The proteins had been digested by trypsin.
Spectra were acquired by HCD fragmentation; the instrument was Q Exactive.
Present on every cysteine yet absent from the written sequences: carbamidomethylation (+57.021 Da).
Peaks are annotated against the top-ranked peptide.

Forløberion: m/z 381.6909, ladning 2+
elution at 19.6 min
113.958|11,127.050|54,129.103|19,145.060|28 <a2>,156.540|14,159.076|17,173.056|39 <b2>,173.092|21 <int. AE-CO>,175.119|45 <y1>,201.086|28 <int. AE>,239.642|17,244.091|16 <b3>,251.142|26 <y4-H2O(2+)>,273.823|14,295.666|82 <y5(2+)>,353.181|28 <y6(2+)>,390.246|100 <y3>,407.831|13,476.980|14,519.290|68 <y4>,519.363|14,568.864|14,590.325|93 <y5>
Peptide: GDAESKR (firm, 99%)
Modified residues: none | Precursor mass error: +0.6 ppm | Bond coverage: 5 of 6 | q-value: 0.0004 | Neutral mass: 761.367 Da